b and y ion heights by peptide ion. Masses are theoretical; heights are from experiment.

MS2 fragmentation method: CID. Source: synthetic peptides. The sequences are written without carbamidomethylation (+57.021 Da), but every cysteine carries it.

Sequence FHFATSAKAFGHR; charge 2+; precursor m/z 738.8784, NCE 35
(285.135,67) b2
(312.178,5) y2
(346.164,8) b6^2
(358.204,7) y6^2
(369.199,20) y3
(432.203,68) b3
(437.238,20) y8^2
(445.730,19) b8^2
(481.248,8) b9^2
(487.762,9) y9^2
(503.240,51) b4
(516.268,39) y4
(523.281,17) y10^2
(583.293,13) b11^2
(587.305,62) y5
(596.815,96) y11^2
(604.288,21) b5
(665.344,82) y12^2
(691.320,27) b6
(715.400,77) y6
(762.357,22) b7
(786.437,27) y7
(873.469,46) y8
(890.452,13) b8
(961.489,18) b9
(974.517,69) y9
(1045.554,98) y10
(1108.557,21) b10
(1165.579,12) b11
(1192.622,100) y11
(1302.638,29) b12
(1329.681,21) y12

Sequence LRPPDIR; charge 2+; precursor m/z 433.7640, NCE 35
(175.119,3) y1
(270.192,5) b2
(288.203,99) y2
(299.171,1) y5^2
(346.708,1) b6^2
(367.245,1) b3
(377.222,1) y6^2
(403.230,1) y3
(464.298,1) b4
(500.283,1) y4
(579.325,100) b5
(597.336,6) y5
(692.409,1) b6
(753.437,1) y6

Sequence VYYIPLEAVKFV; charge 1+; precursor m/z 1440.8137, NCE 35
(426.202,5) b3
(492.318,2) y4
(539.286,2) b4
(563.355,2) y5
(636.339,2) b5
(692.398,3) y6
(749.423,2) b6
(805.482,1) y7
(878.466,4) b7
(902.535,33) y8
(949.503,21) b8
(1015.619,4) y9
(1048.571,33) b9
(1176.666,6) b10
(1178.682,2) y10
(1323.735,100) b11
(1341.745,3) y11

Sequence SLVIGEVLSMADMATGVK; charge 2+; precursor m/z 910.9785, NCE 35
(300.192,6) b3
(303.203,9) y3
(404.250,22) y4
(413.276,4) b4
(462.220,1) y9^2
(470.297,2) b5
(475.287,13) y5
(562.278,1) y11^2
(599.340,10) b6
(606.328,19) y6
(676.333,1) y13^2
(698.408,26) b7
(721.355,64) y7
(761.386,17) y15^2
(792.392,82) y8
(810.920,7) y16^2
(811.492,42) b8
(867.462,5) y17^2
(898.524,31) b9
(923.432,41) y9
(1010.465,100) y10
(1029.565,12) b10
(1100.602,27) b11
(1123.549,48) y11
(1215.629,11) b12
(1222.617,18) y12
(1346.669,7) b13
(1351.660,4) y13
(1408.681,19) y14
(1417.707,13) b14
(1518.754,7) b15
(1521.765,5) y15
(1575.776,1) b16
(1620.833,1) y16
(1674.844,25) b17